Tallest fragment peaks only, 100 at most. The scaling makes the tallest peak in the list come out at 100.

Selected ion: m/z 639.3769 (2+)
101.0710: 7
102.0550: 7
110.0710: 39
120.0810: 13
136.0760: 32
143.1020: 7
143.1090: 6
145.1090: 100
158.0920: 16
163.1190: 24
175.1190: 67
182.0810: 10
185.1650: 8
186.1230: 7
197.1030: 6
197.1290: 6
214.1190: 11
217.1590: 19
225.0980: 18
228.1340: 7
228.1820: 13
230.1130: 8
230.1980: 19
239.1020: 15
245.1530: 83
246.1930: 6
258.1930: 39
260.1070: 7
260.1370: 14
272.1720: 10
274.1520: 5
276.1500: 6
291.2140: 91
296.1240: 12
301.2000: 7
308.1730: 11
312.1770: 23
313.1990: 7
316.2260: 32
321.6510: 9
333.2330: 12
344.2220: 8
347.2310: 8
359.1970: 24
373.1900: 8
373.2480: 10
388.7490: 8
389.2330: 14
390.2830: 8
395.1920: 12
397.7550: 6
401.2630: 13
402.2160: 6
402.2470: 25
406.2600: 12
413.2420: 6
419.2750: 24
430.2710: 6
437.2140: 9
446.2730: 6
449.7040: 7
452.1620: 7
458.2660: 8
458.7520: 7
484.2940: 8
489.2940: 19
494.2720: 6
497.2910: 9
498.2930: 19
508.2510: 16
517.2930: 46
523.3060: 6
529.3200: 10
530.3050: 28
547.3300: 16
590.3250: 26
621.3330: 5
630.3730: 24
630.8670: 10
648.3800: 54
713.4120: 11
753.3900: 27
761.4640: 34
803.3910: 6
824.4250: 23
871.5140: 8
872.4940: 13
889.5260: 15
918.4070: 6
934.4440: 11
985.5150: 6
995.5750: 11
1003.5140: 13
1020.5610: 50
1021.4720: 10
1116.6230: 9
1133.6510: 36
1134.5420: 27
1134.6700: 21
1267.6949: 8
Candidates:
* (itraq4)-IMQLTQQK(itraq4) - almost certain
Formula: C50[13C]6H100N14[15N]2O15S | Mass error: -1.9 ppm | Explained intensity: 39% | Bond coverage: 7 of 7 | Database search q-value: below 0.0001 | From protein: Basal body-orientation factor 1 (Bbof1, Q3V079) | Residues: 281-288 | Taxon: Mus musculus | Precursor neutral mass: 1276.739 Da
What each peak is: 291.2140 -> y1, 419.2750 -> y2, 547.3300 -> y3, 648.3800 -> y4, 761.4640 -> y5, 889.5260 -> y6, 1020.5610 -> y7, 258.1930 -> b1, 389.2330 -> b2, 517.2930 -> b3, 630.3730 -> b4, 401.2630 -> y2-H2O, 402.2470 -> y2-NH3, 529.3200 -> y3-H2O, 530.3050 -> y3-NH3, 871.5140 -> y6-H2O, 872.4940 -> y6-NH3, 713.4120 -> b5-H2O, 230.1980 -> a1, 489.2940 -> a3, 630.8670 -> p-NH3²⁺, 373.1900 -> MQL internal, 101.0710 -> imm. Q, 145.1090 -> cleaved tag

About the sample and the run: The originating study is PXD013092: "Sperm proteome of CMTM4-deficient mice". Sample organism: Mus musculus. Experimental condition: material: sperm; itraq mix: Cmtm4 knockout and wild type. The proteins had been digested by trypsin. What were the spectra measured on? Q Exactive.